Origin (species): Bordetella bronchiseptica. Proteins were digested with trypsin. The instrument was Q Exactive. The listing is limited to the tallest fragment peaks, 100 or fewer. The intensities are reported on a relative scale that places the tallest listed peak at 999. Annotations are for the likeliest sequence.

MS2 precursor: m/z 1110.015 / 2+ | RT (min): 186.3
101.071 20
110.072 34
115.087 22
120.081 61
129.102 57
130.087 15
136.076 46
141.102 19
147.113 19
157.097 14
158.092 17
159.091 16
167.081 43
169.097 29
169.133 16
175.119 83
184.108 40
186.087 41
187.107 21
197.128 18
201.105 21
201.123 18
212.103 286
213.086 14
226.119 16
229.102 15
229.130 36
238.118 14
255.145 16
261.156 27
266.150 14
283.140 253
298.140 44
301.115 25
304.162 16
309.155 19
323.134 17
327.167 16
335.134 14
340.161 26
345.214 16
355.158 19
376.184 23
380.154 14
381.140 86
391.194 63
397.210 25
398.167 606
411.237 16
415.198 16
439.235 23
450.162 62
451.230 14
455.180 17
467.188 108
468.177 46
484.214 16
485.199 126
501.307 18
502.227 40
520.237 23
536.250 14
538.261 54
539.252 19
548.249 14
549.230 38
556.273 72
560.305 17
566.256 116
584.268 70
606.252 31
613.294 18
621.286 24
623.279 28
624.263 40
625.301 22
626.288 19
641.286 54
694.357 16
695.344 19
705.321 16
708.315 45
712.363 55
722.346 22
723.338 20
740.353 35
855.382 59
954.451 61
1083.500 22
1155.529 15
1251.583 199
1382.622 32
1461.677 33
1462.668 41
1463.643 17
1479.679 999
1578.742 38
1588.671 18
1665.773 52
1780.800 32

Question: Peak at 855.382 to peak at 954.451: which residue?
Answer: The residue mass of valine (V) is 99.068, which matches the gap of 99.069.

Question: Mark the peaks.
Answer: 175.119 [y1 +R], 304.162 [y2 +E], 391.194 [y3 +S], 520.237 [y4 +E], 621.286 [y5 +T], 708.315 [y6 +S], 855.382 [y7 +F], 954.451 [y8 +V], 1083.500 [y9 +E], 1251.583 [y11 +PA], 626.288 [y11^2+], 1382.622 [y12 +M], 1479.679 [y13 +P], 1578.742 [y14 +V], 1665.773 [y15 +S], 1780.800 [y16 +D], 157.097 [b2 +GV], 439.235 [b5 +PNA], 641.286 [b7 +DS], 740.353 [b8 +V], 158.092 [y1-NH3], 502.227 [y4-H2O], 1461.677 [y13-H2O], 536.250 [b6-H2O], 623.279 [b7-H2O], 624.263 [b7-NH3], 722.346 [b8-H2O], 723.338 [b8-NH3], 129.102 [a2], 411.237 [a5], 613.294 [a7], 712.363 [a8], 141.102 [int PA-CO], 169.097 [int PA], 169.133 [int VP-CO], 184.108 [int PN-CO], 186.087 [int NA], 187.107 [int SV], 197.128 [int VP], 201.105 [int PM-CO], 212.103 [int PN], 229.102 [int PM], 283.140 [int PNA], 298.140 [int PAE], 301.115 [int NAD], 376.184 [int EVF], 397.210 [int PAEV], 398.167 [int PNAD], 415.198 [int SVPM], 485.199 [int PNADS], 584.268 [int PNADSV], 625.301 [int PMPAEV], 120.081 [F immonium], 1462.668 [y13-H2O iso1]

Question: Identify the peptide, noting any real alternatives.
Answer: GVPNADSVPMPAEVFSTESER, 0.99

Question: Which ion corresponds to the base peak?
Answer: m/z 1479.679 = y13; the last 13 residues (PMPAEVFSTESER), charge 1+.

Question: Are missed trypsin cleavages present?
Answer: No missed sites.